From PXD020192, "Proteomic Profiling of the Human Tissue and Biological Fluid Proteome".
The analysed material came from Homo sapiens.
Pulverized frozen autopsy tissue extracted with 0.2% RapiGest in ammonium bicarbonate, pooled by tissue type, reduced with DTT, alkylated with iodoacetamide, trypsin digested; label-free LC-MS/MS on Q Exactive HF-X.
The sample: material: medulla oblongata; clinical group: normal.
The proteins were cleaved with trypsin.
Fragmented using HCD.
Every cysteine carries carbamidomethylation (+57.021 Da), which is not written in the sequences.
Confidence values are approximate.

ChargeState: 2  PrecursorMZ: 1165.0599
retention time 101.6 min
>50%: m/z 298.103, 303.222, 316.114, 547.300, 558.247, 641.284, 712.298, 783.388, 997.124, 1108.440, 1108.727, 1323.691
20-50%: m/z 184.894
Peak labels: 783.388 is y(7), 1323.691 is y(12), 316.114 is b(3) +[+42.0106]-GSE, 558.247 is b(5) +LE, 298.103 is b(3)-H2O, 641.284 is b(6)-H2O
Top hit: [+42.0106]-GSELETAM[+15.9949]ETLINVFHAHSGK (low, 60%); alternatively something else (low, 40%)
Neutral mass: 2328.105 Da